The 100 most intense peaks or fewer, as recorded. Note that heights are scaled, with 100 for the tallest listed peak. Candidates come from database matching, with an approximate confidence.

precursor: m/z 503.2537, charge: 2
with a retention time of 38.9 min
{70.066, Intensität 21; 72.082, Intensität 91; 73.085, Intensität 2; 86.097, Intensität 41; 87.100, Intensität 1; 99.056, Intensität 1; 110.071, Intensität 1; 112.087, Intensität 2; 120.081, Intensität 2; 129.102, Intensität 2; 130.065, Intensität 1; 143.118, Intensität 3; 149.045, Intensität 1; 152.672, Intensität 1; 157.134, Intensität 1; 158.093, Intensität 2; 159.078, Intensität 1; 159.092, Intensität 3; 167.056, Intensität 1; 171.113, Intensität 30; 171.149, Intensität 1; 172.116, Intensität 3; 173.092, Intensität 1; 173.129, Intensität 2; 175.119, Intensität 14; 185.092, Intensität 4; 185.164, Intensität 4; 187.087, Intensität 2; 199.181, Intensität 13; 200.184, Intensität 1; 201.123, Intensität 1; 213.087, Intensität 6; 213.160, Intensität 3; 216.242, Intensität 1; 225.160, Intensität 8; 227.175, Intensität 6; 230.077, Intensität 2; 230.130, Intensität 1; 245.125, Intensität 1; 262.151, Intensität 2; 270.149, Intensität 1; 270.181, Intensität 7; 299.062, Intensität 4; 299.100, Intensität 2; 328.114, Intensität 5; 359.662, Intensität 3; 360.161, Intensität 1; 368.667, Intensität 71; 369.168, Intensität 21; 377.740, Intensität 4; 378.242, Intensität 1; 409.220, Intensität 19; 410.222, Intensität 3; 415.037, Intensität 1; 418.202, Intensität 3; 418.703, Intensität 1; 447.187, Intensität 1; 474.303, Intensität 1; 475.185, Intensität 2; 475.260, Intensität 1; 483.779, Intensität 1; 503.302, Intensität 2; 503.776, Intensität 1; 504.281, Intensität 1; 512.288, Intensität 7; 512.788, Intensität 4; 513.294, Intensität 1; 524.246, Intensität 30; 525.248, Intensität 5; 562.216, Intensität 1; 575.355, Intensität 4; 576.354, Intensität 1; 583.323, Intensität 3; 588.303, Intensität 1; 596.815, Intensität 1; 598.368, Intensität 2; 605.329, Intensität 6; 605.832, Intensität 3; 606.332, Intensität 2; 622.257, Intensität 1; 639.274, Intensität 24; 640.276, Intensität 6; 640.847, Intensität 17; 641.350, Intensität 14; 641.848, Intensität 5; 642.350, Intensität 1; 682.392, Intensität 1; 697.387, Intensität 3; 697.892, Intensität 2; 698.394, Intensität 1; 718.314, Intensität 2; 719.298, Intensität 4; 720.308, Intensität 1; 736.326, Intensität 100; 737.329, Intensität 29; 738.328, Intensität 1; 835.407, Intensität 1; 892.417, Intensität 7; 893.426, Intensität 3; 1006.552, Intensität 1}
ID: LGVPDDFSR
How sure: near certain
PTMs: none | Chemical formula: C44H68N12O15 | Monoisotopic mass: 1004.4927 Da | Backbone bonds with an ion: 8 of 8 | Protein match: methylmalonyl-CoA mutase (mutA, Q0RFZ7)
Annotated peaks: Imm-P (70.066); Imm-V (72.082); Imm-V isotope (73.085); Imm-L/I (86.097); Imm-L/I isotope (87.100); Imm-R-NH3 (112.087); Imm-F (120.081); a2 (143.118); y1-NH3 (158.093); b2 (171.113); b2 isotope (172.116); y1 (175.119); internal-PD-CO (185.092); internal-PD (213.087); y2-NH3 (245.125); y2 (262.151); b3 (270.181); internal-PDD (328.114); y6-H2O^2+ (359.662); y6-H2O^2+ isotope (360.161); y6^2+ (368.667); y6^2+ isotope (369.168); y3 (409.220); y3 isotope (410.222); y7^2+ (418.202); y7^2+ isotope (418.703); internal-PDDF (475.185); y4 (524.246); y4 isotope (525.248); internal-PDDFS (562.216); y5 (639.274); y5 isotope (640.276); y6-H2O (718.314); y6-NH3 (719.298); y6-NH3 isotope (720.308); y6 (736.326); y6 isotope (737.329); y6 2nd isotope (738.328); y8 (892.417); y8 isotope (893.426)

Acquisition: organism=Frankia alni ACN14a. The sample: strain: ACN14a. The peptides result from digestion with trypsin. Which instrument? Q Exactive.